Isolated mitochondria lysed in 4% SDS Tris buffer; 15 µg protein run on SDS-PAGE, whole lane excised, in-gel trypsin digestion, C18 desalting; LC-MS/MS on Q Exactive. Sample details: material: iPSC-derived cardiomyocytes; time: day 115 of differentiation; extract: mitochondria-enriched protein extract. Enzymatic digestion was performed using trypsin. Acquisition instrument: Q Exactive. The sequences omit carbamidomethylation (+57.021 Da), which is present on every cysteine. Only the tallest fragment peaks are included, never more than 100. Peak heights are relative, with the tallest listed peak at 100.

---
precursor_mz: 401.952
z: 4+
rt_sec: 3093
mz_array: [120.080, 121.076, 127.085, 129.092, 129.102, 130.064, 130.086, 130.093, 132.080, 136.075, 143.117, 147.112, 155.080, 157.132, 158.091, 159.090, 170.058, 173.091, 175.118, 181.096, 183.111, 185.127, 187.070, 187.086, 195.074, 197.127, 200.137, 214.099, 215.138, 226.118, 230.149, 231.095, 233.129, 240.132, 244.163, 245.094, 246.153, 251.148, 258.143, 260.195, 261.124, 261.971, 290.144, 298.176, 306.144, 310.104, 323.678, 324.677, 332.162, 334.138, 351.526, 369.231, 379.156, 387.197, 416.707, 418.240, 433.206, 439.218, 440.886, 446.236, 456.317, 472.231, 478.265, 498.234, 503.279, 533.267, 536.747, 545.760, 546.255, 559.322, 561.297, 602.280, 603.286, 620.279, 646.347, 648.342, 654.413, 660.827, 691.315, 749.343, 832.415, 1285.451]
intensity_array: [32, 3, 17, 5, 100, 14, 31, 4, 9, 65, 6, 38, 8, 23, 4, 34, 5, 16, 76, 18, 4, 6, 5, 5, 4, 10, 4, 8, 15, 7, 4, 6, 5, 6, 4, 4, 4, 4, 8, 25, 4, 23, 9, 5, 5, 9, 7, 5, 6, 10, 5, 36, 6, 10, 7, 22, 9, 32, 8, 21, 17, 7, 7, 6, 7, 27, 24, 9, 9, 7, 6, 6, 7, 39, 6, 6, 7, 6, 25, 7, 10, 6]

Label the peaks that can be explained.
m/z 175.118: y1
m/z 290.144: y2
m/z 418.240: y3
m/z 533.267: y4
m/z 646.347: y5
m/z 323.678: y5^2
m/z 832.415: y7
m/z 416.707: y7^2
m/z 545.760: y9^2
m/z 387.197: b3
m/z 439.218: b11^3
m/z 158.091: y1-NH3
m/z 472.231: y8-H2O^2
m/z 536.747: y9-H2O^2
m/z 159.090: immonium W

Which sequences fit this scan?
VWTKEEGELDKDR, very high

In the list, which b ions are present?
b3 and b11.